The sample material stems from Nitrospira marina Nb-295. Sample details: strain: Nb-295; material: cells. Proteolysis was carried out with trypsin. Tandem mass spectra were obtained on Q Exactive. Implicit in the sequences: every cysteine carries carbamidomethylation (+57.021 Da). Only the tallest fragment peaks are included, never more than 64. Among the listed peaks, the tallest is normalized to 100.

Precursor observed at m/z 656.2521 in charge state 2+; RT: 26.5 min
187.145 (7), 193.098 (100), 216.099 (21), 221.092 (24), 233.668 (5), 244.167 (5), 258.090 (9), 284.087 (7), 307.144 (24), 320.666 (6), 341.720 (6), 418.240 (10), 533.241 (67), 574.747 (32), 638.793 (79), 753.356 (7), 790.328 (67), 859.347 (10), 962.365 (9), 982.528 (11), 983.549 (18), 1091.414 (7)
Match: GYEGDPCPECK - secure
Molecular formula: C53H78N14O21S2 | Calculated mass: 1310.4907 Da | Explained intensity: 58% | Backbone bonds with an ion: 5 of 10 | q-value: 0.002 | From protein: Vitamin B12-dependent ribonucleotide reductase (nrdJ, A0A0K2GCN6) | Order not shown by the fragments: G1-Y2, G4-D5, P6-C7, P8-E9, C10-K11
Interpreted peaks: 193.098 (a2), 790.328 (y6), 533.241 (y4), 307.144 (y2), 221.092 (b2), 962.365 (y8), 258.090 (PC internal), 1091.414 (y9)